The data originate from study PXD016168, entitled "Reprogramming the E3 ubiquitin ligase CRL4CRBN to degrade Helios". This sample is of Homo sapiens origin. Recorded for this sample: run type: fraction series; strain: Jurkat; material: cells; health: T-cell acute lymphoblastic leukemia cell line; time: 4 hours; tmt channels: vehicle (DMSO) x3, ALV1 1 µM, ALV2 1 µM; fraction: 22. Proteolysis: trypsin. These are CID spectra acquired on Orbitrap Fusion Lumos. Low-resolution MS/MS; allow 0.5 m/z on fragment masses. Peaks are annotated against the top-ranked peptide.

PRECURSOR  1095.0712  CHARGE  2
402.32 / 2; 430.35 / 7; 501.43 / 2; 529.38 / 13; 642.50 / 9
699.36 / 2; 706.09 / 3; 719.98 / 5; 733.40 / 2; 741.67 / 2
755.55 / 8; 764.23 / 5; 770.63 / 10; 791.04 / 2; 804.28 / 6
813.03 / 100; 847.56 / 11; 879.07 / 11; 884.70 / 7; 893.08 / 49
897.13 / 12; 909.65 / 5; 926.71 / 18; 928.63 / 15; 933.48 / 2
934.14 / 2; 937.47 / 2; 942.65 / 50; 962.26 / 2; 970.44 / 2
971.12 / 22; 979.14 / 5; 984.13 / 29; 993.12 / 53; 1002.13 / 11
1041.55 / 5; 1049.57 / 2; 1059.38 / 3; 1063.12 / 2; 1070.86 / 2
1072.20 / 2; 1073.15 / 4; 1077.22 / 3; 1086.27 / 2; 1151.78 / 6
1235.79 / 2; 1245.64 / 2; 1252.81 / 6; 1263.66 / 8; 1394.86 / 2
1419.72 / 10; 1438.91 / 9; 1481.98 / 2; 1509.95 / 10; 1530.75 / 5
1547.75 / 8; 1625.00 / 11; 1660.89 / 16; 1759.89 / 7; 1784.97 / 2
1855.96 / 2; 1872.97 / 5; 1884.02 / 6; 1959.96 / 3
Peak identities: a2 (402.32); b2 (430.35); a3 (501.43); b3 (529.38); b4 (642.50); b10++ (719.98); y6-H2O (733.40); b11++ (755.55); b5 (770.63); b12++ (813.03); b13++ (893.08); b6-NH3 (909.65); b6 (926.71); y7 (937.47); b14++ (942.65); b15-H2O++ (984.13); b15++ (993.12); prec-H2O++ (1086.27); b8 (1151.78); b9-NH3 (1235.79); y10-H2O (1245.64); b9 (1252.81); y10 (1263.66); y11 (1419.72); b10 (1438.91); b11 (1509.95); y12-NH3 (1530.75); y12 (1547.75); b12 (1625.00); y13 (1660.89); y14 (1759.89); b13 (1784.97); y15-NH3 (1855.96); y15 (1872.97); b14 (1884.02)
Top candidate: (tmt)-SLVLQRPQTWADC(cam)VTW
Conf.: almost certain, 99%
Molecular formula: C96[13C]4H154N25[15N]O27S | Theoretical neutral mass: 2188.1302 Da | Error: -1.1 ppm | Share of listed intensity explained: 76% | Bonds covered: 14 of 15 | Organism: Homo sapiens | Precursor neutral mass: 2188.128 Da | Residues the ladder does not order: P7-Q8